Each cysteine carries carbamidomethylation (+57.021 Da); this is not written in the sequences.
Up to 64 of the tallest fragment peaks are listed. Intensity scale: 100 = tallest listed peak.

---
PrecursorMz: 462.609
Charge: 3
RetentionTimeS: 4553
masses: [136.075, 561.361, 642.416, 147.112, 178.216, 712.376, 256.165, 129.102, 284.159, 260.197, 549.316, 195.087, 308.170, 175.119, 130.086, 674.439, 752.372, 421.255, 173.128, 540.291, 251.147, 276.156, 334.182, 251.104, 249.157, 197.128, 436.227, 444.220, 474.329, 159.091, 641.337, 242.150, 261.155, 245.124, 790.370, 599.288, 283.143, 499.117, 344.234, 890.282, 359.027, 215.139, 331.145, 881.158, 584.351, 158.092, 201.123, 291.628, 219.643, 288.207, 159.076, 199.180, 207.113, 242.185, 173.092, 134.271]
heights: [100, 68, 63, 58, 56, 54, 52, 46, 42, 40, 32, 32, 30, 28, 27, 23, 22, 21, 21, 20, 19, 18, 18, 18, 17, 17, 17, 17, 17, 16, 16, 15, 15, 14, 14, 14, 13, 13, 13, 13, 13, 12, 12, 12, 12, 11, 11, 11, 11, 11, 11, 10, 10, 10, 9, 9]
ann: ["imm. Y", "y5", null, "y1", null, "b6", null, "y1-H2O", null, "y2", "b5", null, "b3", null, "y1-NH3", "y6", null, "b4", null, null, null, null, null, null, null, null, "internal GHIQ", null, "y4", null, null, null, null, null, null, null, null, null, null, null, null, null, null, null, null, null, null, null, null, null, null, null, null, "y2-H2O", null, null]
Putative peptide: IGHIQYLSTIIK, probability 0.99
Mods: none | Formula: C65H108N16O17 | Explained intensity: 41% | Bonds covered: 8 of 11 | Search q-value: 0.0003 | Protein match: Neurobeachin-like protein 1 (NBEAL1, Q6ZS30) | Position in protein: 1019-1030 | Organism: Homo sapiens | Measured neutral mass: 1384.805 Da | Residues whose order the peaks leave open: I1-H3, T9-I10

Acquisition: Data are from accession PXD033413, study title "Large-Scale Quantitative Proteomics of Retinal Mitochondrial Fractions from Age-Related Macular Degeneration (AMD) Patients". Sample from Homo sapiens. Experimental condition: material: retinal pigment epithelium, organelle-enriched fraction; clinical group: early AMD (Minnesota Grading System stage 2). The protease used was trypsin. The instrument in this experiment was Orbitrap Fusion Lumos.